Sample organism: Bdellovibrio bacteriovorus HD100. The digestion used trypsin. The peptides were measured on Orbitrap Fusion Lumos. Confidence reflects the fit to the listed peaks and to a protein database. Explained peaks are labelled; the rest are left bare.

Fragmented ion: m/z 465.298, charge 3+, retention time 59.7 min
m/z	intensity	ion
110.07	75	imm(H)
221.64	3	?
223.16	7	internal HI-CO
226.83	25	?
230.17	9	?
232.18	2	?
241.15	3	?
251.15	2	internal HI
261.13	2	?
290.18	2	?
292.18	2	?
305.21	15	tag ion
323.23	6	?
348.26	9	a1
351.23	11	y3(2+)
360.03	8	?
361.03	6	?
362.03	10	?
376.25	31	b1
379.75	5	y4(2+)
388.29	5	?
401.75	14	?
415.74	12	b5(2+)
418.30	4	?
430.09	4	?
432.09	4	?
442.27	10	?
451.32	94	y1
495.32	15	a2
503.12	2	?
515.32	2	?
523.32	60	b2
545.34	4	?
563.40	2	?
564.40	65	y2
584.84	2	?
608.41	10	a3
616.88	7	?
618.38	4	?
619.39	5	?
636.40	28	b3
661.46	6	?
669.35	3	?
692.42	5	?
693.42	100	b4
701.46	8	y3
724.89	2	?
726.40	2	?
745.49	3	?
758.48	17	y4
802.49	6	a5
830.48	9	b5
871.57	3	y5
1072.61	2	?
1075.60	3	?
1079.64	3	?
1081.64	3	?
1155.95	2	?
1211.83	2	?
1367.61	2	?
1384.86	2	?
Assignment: (tmtpro)-AFIGHIK(tmtpro) (0.99)
Calculated monoisotopic mass: 1392.8739 Da; Intensity explained: 76%; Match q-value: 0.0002; Protein: HTH lysR-type domain-containing protein (Bd3688, Q6MH68); Organism: Bdellovibrio bacteriovorus; Neutral mass: 1392.872 Da; Order not fixed by the main ion series: none